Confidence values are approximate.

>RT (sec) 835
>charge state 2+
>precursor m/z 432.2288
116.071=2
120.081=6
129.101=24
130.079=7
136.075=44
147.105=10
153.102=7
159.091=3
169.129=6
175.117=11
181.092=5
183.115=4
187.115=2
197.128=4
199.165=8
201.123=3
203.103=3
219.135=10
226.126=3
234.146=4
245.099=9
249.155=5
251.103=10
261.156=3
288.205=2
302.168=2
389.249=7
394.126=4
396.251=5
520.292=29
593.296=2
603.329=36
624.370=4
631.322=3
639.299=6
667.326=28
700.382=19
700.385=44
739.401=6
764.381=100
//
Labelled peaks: [(175.117, "y1"), (197.128, "b2"), (288.205, "y2"), (389.249, "y3"), (520.292, "y4"), (603.329, "y5-CH4SO"), (667.326, "y5"), (700.382, "y6-CH4SO"), (764.381, "y6")]
Potential peptides: {"VPM[+15.9949]MTLR": "98%"}
Chemical formula: C36H66N10O10S2 | Calculated monoisotopic mass: 862.4405 Da | Error: +3.0 ppm | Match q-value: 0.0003 | Observed mass: 862.443 Da | Residues the ladder does not order: none

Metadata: The protease here was trypsin.